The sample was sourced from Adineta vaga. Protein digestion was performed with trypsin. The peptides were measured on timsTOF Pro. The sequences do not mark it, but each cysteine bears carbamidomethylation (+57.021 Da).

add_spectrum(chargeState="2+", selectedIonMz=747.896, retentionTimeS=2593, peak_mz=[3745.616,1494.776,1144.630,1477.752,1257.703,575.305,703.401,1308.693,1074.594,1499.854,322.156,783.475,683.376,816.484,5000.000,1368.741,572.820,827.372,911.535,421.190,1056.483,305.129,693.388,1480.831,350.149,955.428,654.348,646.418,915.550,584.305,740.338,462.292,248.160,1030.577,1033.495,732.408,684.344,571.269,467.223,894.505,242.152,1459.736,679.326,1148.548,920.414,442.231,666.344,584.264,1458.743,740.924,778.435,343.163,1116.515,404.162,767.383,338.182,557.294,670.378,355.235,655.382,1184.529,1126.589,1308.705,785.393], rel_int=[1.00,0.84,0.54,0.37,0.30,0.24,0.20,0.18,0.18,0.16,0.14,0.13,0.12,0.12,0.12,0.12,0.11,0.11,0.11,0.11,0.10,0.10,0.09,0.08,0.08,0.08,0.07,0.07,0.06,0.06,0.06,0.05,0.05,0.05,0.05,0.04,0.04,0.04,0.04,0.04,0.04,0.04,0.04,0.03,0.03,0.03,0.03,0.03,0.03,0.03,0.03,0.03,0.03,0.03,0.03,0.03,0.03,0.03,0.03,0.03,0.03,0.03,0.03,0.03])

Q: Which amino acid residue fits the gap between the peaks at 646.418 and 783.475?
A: Between the peaks lies a gap of 137.057, matching histidine (H), for which the residue mass is 137.059.

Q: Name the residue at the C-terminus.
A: Lysine, i.e. K.

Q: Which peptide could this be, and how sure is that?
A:
1) WYAYQHALTITK 99%

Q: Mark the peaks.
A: y2+ (248.160); y4+ (462.292); y6+ (646.418); y7+ (783.475); y8+ (911.535); y9+ (1074.594); y11+ (1308.693); b2+ (350.149); b3+ (421.190); b7+ (920.414); b8+ (1033.495); y8-NH3+ (894.505); b9-H2O+ (1116.515); a2+ (322.156); parent+ (1494.776)

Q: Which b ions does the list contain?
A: b2, b3, b7 and b8.

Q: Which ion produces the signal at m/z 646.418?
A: Ion: y6+. m/z: 646.418. Corresponds to the last 6 residues (ALTITK), charge 1+.

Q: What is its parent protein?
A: PCI domain-containing protein (IZO911_LOCUS23760, A0A818XKM9, Adineta steineri), residues 458 to 469; the same sequence is also encoded elsewhere (other genes: 7).